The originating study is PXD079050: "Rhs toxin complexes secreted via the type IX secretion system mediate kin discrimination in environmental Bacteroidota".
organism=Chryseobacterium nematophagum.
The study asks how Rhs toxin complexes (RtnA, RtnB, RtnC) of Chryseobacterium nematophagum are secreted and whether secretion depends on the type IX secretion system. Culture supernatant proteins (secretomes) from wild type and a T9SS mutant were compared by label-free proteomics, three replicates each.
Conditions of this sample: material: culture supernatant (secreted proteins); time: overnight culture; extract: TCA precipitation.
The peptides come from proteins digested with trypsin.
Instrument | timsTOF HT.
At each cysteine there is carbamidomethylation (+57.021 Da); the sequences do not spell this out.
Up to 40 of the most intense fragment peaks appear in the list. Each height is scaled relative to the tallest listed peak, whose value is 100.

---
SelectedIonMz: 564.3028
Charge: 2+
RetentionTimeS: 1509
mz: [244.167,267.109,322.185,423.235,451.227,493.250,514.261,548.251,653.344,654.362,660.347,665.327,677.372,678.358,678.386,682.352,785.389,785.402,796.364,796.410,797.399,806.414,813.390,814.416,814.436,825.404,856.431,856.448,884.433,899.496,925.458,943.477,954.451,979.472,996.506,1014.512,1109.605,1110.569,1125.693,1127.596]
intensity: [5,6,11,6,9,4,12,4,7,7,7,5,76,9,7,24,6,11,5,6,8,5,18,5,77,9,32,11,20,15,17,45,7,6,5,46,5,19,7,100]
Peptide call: LAEHNLQFR 99%
Molecular formula: C50H78N16O14
Share of listed intensity explained: 64%
Backbone bonds with an ion: 6 of 8
Observed mass: 1126.591 Da
Order not shown by the fragments: N5-L6, F8-R9
Peaks accounted for: 322.185 -> y2+; 677.372 -> y5+; 814.436 -> y6+; 943.477 -> y7+; 1014.512 -> y8+; 451.227 -> b4+; 678.358 -> b6+; 806.414 -> b7+; 797.399 -> y6-NH3+; 925.458 -> y7-H2O+; 996.506 -> y8-H2O+; 548.251 -> b5-NH3+; 660.347 -> b6-H2O+; 423.235 -> a4+; 1127.596 -> parent+; 267.109 -> int. EH; 493.250 -> int. HNLQ